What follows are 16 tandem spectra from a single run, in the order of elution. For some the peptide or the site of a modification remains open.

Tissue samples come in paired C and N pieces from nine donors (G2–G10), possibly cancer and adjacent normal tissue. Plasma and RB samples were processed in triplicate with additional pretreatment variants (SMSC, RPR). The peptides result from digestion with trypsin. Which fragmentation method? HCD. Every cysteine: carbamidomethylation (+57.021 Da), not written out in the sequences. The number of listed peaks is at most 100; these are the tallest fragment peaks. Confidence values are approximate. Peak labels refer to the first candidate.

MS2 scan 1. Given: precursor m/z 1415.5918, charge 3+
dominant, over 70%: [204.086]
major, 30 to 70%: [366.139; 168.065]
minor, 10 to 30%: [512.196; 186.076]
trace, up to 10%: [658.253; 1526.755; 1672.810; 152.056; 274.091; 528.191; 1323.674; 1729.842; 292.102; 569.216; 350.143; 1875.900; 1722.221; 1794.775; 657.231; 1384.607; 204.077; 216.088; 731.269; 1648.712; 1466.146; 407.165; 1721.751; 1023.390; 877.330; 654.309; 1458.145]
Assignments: none made
Peptide matches: unassigned

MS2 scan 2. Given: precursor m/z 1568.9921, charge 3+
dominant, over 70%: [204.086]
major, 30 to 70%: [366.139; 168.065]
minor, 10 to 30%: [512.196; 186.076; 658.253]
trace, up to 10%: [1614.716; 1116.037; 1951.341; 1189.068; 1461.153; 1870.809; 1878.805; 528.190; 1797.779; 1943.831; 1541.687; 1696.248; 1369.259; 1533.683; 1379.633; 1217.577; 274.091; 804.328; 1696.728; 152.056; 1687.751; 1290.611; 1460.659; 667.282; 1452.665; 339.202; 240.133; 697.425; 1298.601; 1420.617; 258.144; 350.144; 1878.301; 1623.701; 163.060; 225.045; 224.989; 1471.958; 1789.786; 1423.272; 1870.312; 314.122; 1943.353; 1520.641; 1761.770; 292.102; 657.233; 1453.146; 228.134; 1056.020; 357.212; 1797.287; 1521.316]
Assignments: 168.065 -> HexNAc-2H2O oxonium, 186.076 -> HexNAc-H2O oxonium, 204.086 -> HexNAc oxonium, 228.134 -> int IN, 240.133 -> b3-H2O, 258.144 -> b3, 274.091 -> NeuAc-H2O oxonium, 292.102 -> NeuAc oxonium, 339.202 -> b4-H2O, 357.212 -> b4, 366.139 -> HexHexNAc oxonium, 512.196 -> HexHexNAcFuc oxonium, 528.190 -> Hex2HexNAc oxonium, 657.233 -> HexHexNAcNeuAc oxonium, 667.282 -> y6, 697.425 -> b7, 1116.037 -> Y1^2, 1189.068 -> Y1+Fuc^2, 1217.577 -> Y2^2, 1290.611 -> Y2+Fuc^2, 1298.601 -> Y3^2, 1379.633 -> Y4^2, 1460.659 -> Y5^2, 1461.153 -> Y5^2 iso1
Peptide matches: {"VASVININPN(HexNAc4Hex7Fuc1NeuAc2)TTHSTGSCR at M+2": 0.90}

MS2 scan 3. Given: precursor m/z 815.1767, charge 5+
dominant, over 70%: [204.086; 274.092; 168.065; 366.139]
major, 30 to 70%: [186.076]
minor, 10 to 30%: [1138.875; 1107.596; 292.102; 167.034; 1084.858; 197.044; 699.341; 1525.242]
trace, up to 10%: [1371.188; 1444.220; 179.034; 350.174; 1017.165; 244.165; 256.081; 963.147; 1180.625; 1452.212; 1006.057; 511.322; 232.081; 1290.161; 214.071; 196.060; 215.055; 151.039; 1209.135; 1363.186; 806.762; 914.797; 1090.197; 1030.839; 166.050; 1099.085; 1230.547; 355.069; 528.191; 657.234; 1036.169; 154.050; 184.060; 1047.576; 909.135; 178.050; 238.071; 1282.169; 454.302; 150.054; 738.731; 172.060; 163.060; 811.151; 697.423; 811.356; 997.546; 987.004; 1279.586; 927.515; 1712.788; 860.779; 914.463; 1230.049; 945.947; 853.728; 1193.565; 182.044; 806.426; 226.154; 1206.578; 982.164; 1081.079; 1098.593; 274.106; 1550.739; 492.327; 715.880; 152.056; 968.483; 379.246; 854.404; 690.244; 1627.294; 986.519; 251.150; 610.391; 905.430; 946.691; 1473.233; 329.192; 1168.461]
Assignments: 168.065 -> HexNAc-2H2O oxonium, 186.076 -> HexNAc-H2O oxonium, 204.086 -> HexNAc oxonium, 226.154 -> y2-H2O, 244.165 -> y2, 251.150 -> int LH, 274.092 -> NeuAc-H2O oxonium, 292.102 -> NeuAc oxonium, 366.139 -> HexHexNAc oxonium, 379.246 -> b3, 454.302 -> y4, 492.327 -> b4, 511.322 -> y5, 528.191 -> Hex2HexNAc oxonium, 610.391 -> y6, 657.234 -> HexHexNAcNeuAc oxonium, 697.423 -> y7, 738.731 -> Y1^3, 806.426 -> Y2^3, 806.762 -> Y2^3 iso1, 914.463 -> Y4^3, 914.797 -> Y4^3 iso1, 927.515 -> y9, 968.483 -> Y5^3, 1006.057 -> Y0^2, 1107.596 -> Y1^2, 1180.625 -> Y1+Fuc^2, 1209.135 -> Y2^2, 1282.169 -> Y2+Fuc^2, 1290.161 -> Y3^2, 1371.188 -> Y4^2, 1452.212 -> Y5^2
Peptide matches: {"KLHINHNN(HexNAc4Hex5Fuc1NeuAc1)LTESVGPLPK at M+1": 0.90}

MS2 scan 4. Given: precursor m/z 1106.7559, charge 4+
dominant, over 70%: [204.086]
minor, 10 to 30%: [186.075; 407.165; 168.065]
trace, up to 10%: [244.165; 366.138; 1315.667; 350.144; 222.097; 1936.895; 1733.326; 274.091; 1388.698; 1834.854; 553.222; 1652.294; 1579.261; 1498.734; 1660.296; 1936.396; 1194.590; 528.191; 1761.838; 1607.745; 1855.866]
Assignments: none made
Peptide matches: unknown

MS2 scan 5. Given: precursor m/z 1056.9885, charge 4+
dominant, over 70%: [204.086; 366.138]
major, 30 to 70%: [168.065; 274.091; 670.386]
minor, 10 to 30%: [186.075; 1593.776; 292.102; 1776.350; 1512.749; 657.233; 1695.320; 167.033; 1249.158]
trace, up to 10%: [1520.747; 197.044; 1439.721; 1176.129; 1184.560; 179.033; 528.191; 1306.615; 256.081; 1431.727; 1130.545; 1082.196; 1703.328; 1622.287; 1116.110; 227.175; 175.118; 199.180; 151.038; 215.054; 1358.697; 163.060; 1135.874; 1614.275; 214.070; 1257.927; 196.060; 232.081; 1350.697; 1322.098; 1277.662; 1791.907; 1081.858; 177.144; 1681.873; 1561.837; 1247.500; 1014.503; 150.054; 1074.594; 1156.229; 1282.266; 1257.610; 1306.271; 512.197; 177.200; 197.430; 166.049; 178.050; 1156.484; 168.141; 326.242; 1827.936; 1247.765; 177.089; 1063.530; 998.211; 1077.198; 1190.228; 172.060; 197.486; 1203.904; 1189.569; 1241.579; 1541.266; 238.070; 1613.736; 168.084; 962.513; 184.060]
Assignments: 168.065 -> HexNAc-2H2O oxonium, 175.118 -> y1, 186.075 -> HexNAc-H2O oxonium, 199.180 -> a2, 204.086 -> HexNAc oxonium, 227.175 -> b2, 326.242 -> b3, 366.138 -> HexHexNAc oxonium, 512.197 -> HexHexNAcFuc oxonium, 528.191 -> Hex2HexNAc oxonium, 670.386 -> y6, 1074.594 -> Y0^2, 1176.129 -> Y1^2, 1249.158 -> Y1+Fuc^2, 1277.662 -> Y2^2, 1350.697 -> Y2+Fuc^2, 1358.697 -> Y3^2, 1439.721 -> Y4^2, 1520.747 -> Y5^2
Peptide matches: {"IIVPLNNRENISDPTSPLR plus an N-glycan near 2077 Da; its composition is open": 0.90}

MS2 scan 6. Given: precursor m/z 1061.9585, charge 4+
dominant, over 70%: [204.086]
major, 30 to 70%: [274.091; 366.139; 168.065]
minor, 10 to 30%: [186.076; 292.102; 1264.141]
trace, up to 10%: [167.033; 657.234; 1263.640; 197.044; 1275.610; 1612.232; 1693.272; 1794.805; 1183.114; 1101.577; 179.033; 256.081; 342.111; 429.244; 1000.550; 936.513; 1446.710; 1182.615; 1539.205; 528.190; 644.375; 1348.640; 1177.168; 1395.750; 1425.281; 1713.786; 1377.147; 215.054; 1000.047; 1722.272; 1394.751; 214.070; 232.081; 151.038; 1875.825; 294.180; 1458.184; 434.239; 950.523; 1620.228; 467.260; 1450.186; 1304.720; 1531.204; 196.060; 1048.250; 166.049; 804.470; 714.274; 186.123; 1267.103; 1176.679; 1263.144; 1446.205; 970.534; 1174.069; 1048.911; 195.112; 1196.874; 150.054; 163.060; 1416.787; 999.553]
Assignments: none made
Peptide matches: none found

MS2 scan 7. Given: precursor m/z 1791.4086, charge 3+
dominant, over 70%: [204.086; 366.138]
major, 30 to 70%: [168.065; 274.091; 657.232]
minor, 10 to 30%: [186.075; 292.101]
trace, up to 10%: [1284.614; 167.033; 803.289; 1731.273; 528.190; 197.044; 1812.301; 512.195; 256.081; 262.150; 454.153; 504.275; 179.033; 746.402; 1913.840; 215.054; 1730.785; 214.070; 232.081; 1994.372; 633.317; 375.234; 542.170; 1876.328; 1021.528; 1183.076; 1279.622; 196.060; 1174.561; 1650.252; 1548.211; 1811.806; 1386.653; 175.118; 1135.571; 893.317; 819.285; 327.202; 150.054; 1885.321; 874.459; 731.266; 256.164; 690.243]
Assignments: 168.065 -> HexNAc-2H2O oxonium, 175.118 -> y1, 186.075 -> HexNAc-H2O oxonium, 204.086 -> HexNAc oxonium, 256.164 -> b3, 262.150 -> y2, 274.091 -> NeuAc-H2O oxonium, 292.101 -> NeuAc oxonium, 327.202 -> b4, 366.138 -> HexHexNAc oxonium, 375.234 -> y3, 504.275 -> y4, 512.195 -> HexHexNAcFuc oxonium, 528.190 -> Hex2HexNAc oxonium, 633.317 -> y5, 657.232 -> HexHexNAcNeuAc oxonium, 746.402 -> y6, 874.459 -> y7, 1021.528 -> y8, 1135.571 -> y9, 1183.076 -> Y0^2, 1279.622 -> y11, 1284.614 -> Y1^2, 1548.211 -> Y4^2
Peptide matches: {"AALAAFNAQNN(HexNAc5Hex6Fuc1NeuAc3)GSNFQLEEISR": 0.90}

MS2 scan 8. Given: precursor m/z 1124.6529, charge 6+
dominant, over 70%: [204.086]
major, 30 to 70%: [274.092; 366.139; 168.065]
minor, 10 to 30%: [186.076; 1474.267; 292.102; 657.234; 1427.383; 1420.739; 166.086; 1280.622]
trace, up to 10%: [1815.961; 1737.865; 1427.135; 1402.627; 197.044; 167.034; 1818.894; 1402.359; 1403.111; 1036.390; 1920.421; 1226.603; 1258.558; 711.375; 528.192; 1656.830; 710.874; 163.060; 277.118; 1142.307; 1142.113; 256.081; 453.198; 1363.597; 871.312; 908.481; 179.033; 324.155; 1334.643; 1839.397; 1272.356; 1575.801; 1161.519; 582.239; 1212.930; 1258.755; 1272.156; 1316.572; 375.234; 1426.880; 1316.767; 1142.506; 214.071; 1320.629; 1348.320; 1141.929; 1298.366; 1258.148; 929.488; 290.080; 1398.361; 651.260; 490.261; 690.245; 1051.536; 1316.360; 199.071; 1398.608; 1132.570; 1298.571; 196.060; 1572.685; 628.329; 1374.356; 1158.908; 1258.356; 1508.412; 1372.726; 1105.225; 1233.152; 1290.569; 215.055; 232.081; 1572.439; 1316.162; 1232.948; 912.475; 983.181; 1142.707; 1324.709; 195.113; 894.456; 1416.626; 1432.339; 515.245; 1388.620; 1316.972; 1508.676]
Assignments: 168.065 -> HexNAc-2H2O oxonium, 186.076 -> HexNAc-H2O oxonium, 195.113 -> int PP, 204.086 -> HexNAc oxonium, 274.092 -> NeuAc-H2O oxonium, 292.102 -> NeuAc oxonium, 366.139 -> HexHexNAc oxonium, 515.245 -> b5, 528.192 -> Hex2HexNAc oxonium, 628.329 -> b6, 657.234 -> HexHexNAcNeuAc oxonium, 710.874 -> y13^2, 711.375 -> y13^2 iso1, 908.481 -> y17^2, 929.488 -> b9, 983.181 -> Y1^3, 1158.908 -> Y4^3, 1212.930 -> Y5^3, 1272.156 -> y24-NH3^2, 1324.709 -> b13, 1372.726 -> Y0^2, 1420.739 -> y13, 1474.267 -> Y1^2, 1575.801 -> Y2^2, 1656.830 -> Y3^2, 1737.865 -> Y4^2, 1815.961 -> y17, 1818.894 -> Y5^2
Peptide matches: {"IADTNITSIPQGLPPSLTELHLDGNK plus an N-glycan near 3996 Da; its composition is open, taking the precursor as the M+2 isotope peak": 0.90}

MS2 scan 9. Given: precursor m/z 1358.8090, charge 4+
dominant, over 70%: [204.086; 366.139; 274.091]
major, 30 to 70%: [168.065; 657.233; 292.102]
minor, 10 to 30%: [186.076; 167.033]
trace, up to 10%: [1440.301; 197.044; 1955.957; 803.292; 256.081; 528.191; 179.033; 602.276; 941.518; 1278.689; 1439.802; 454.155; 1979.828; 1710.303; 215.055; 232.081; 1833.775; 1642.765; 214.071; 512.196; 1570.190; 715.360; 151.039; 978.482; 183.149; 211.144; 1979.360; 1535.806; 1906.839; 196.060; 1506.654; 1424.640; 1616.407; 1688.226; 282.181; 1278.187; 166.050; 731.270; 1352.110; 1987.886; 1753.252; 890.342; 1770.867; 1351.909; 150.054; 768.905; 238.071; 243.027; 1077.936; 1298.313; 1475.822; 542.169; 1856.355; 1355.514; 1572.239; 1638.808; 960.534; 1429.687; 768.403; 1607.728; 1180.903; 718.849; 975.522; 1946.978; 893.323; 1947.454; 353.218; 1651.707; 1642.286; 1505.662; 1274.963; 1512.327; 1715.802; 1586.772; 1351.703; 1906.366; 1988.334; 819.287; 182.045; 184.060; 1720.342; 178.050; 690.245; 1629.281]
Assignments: none made
Peptide matches: unknown

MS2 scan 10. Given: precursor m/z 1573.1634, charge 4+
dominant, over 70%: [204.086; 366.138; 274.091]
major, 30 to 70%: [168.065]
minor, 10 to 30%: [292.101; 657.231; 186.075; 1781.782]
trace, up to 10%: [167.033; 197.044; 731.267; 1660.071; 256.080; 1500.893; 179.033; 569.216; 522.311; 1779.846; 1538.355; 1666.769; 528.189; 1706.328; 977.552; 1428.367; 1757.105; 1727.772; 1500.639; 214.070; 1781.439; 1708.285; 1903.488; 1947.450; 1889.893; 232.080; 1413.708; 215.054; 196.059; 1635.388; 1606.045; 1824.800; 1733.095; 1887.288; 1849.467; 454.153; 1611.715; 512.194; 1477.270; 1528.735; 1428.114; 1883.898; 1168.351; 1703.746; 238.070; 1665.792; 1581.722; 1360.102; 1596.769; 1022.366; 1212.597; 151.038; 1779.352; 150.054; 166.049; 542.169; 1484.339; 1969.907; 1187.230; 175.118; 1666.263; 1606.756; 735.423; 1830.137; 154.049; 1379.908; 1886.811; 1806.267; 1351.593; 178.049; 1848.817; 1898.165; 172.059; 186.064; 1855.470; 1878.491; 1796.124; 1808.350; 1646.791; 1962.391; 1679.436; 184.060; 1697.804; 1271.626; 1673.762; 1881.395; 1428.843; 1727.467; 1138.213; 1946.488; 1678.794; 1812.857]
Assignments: 168.065 -> HexNAc-2H2O oxonium, 175.118 -> y1, 186.075 -> HexNAc-H2O oxonium, 204.086 -> HexNAc oxonium, 274.091 -> NeuAc-H2O oxonium, 292.101 -> NeuAc oxonium, 366.138 -> HexHexNAc oxonium, 512.194 -> HexHexNAcFuc oxonium, 522.311 -> y4, 528.189 -> Hex2HexNAc oxonium, 657.231 -> HexHexNAcNeuAc oxonium, 735.423 -> y6, 977.552 -> y8, 1413.708 -> y12, 1528.735 -> y13, 1665.792 -> y14, 1779.352 -> Y1+Fuc^2, 1779.846 -> Y1+Fuc^2 iso1, 1812.857 -> y15, 1883.898 -> y16, 1969.907 -> Y4^2
Peptide matches: {"IN(HexNAc6Hex7Fuc1NeuAc2)GTQICPNDLVAFHDFSSDLENVPHLR": 0.90}

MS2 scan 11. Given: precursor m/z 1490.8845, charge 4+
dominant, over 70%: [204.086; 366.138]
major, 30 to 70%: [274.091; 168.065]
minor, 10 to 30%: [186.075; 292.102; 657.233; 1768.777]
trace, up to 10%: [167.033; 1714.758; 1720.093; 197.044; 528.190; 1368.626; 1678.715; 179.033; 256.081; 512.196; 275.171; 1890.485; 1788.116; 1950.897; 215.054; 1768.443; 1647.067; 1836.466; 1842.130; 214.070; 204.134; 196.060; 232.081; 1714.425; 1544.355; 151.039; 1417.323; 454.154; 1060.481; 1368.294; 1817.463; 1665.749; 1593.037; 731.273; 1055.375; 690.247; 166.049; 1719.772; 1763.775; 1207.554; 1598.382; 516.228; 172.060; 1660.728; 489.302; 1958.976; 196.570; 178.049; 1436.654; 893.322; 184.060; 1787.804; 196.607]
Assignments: none made
Peptide matches: not identified

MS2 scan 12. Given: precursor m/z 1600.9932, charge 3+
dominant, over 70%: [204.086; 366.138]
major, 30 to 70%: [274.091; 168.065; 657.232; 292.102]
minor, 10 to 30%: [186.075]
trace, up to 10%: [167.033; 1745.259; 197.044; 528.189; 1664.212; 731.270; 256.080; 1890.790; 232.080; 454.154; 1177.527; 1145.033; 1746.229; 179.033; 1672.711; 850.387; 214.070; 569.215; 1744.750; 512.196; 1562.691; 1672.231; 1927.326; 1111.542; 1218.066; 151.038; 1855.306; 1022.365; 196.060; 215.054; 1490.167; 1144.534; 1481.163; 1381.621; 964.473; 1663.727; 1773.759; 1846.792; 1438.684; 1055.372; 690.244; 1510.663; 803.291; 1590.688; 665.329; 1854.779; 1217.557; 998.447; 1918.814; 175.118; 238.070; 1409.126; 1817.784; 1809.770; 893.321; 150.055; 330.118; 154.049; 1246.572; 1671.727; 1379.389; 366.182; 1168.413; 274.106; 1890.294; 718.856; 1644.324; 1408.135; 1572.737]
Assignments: 168.065 -> HexNAc-2H2O oxonium, 175.118 -> y1, 186.075 -> HexNAc-H2O oxonium, 204.086 -> HexNAc oxonium, 274.091 -> NeuAc-H2O oxonium, 292.102 -> NeuAc oxonium, 366.138 -> HexHexNAc oxonium, 366.182 -> int AFF, 512.196 -> HexHexNAcFuc oxonium, 528.189 -> Hex2HexNAc oxonium, 657.232 -> HexHexNAcNeuAc oxonium, 665.329 -> b6, 964.473 -> b9, 1111.542 -> b10, 1144.534 -> Y1^2, 1145.033 -> Y1^2 iso1, 1217.557 -> Y1+Fuc^2, 1218.066 -> Y1+Fuc^2 iso1, 1408.135 -> Y4^2, 1438.684 -> b13
Peptide matches: {"LDAFFALEGFPTEPN(HexNAc5Hex6Fuc1NeuAc2)SSSR": 0.90}

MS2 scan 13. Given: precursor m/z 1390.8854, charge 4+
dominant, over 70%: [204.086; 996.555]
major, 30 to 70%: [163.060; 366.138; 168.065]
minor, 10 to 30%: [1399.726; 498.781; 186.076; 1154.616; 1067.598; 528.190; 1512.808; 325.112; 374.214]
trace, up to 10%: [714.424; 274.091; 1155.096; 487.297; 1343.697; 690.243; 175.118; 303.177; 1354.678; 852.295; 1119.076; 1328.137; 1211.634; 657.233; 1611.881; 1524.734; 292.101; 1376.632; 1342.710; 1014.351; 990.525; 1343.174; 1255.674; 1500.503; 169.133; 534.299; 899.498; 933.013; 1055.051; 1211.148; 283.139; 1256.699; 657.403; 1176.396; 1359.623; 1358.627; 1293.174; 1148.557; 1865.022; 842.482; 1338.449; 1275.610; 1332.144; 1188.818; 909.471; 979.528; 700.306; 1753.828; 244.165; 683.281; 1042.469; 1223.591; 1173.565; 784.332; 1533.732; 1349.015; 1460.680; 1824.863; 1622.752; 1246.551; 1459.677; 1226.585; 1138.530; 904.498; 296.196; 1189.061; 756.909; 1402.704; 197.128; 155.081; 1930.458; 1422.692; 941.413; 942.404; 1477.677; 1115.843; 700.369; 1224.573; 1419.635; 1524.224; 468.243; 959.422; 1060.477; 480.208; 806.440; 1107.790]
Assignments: none made
Peptide matches: unidentified

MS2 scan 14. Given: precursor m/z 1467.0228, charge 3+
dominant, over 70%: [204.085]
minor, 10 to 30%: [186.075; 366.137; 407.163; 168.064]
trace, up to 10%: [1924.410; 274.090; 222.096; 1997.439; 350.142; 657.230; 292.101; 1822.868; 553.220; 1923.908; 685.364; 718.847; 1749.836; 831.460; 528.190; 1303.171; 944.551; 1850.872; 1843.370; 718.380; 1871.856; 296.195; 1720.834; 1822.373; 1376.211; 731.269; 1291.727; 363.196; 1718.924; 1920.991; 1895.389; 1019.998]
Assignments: 168.064 -> HexNAc-2H2O oxonium, 186.075 -> HexNAc-H2O oxonium, 204.085 -> HexNAc oxonium, 296.195 -> b3-H2O, 363.196 -> y3, 366.137 -> HexHexNAc oxonium, 528.190 -> Hex2HexNAc oxonium, 685.364 -> b6, 718.380 -> y6, 831.460 -> y7, 944.551 -> y8, 1291.727 -> y11, 1303.171 -> Y1^2, 1376.211 -> Y1+Fuc^2
Peptide matches: {"LSLLEEPGNGTFTVILNQLTSR carrying about 1997 Da of N-glycan of unsettled composition": 0.90}

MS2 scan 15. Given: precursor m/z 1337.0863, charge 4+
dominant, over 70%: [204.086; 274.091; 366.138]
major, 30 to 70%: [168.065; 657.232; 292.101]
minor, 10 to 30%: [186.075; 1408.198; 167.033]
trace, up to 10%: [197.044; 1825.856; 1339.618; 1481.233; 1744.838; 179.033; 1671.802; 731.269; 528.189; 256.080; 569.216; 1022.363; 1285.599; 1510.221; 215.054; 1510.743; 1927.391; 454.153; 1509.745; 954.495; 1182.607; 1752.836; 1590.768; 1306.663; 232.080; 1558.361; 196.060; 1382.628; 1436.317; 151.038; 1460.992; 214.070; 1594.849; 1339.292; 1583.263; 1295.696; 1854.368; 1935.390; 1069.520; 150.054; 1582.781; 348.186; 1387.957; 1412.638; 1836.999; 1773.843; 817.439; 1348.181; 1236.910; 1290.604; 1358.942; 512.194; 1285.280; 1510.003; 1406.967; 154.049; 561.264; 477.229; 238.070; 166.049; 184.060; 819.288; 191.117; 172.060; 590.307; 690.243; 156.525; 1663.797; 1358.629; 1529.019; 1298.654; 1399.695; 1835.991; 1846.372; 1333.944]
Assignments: 168.065 -> HexNAc-2H2O oxonium, 186.075 -> HexNAc-H2O oxonium, 191.117 -> a2, 204.086 -> HexNAc oxonium, 274.091 -> NeuAc-H2O oxonium, 292.101 -> NeuAc oxonium, 348.186 -> y3, 366.138 -> HexHexNAc oxonium, 477.229 -> y4, 512.194 -> HexHexNAcFuc oxonium, 528.189 -> Hex2HexNAc oxonium, 561.264 -> b5, 590.307 -> y5, 657.232 -> HexHexNAcNeuAc oxonium, 817.439 -> y7, 954.495 -> y8, 1069.520 -> y9, 1182.607 -> y10, 1295.696 -> y11, 1306.663 -> Y0^2, 1408.198 -> Y1^2, 1481.233 -> Y1+Fuc^2, 1509.745 -> Y2^2, 1582.781 -> Y2+Fuc^2, 1590.768 -> Y3^2, 1594.849 -> y13, 1671.802 -> Y4^2, 1752.836 -> Y5^2, 1835.991 -> y15, 1836.999 -> y15 iso1
Peptide matches: {"AFENVTDLQWLILDHNLLENSK plus an N-glycan near 2733 Da; its composition is open": 0.90}

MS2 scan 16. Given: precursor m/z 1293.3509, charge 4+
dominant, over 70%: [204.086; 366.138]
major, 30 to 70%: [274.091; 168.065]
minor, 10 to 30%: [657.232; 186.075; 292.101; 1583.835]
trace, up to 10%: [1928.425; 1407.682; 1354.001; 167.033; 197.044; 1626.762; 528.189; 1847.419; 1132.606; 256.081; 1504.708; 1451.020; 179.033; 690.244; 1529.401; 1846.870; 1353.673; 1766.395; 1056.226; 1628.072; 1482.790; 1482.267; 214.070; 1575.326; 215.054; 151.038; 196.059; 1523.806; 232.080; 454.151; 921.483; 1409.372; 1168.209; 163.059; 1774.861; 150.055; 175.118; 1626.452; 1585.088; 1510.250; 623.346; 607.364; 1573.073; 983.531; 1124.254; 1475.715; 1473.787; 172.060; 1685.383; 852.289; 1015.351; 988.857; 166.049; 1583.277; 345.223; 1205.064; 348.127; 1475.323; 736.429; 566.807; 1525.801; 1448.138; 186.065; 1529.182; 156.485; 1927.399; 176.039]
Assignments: 168.065 -> HexNAc-2H2O oxonium, 175.118 -> y1, 186.075 -> HexNAc-H2O oxonium, 204.086 -> HexNAc oxonium, 274.091 -> NeuAc-H2O oxonium, 292.101 -> NeuAc oxonium, 345.223 -> y3, 366.138 -> HexHexNAc oxonium, 528.189 -> Hex2HexNAc oxonium, 566.807 -> b10^2, 607.364 -> b5, 623.346 -> b11^2, 657.232 -> HexHexNAcNeuAc oxonium, 736.429 -> b13^2, 921.483 -> y8, 1056.226 -> Y1^3, 1132.606 -> b10, 1475.715 -> y14-NH3, 1583.835 -> Y1^2, 1685.383 -> Y2^2, 1766.395 -> Y3^2, 1847.419 -> Y4^2
Peptide matches: {"LSLHRPALEDLLLGSEAN(HexNAc4Hex5NeuAc2)LTCTLTGLR at M+2": 0.90}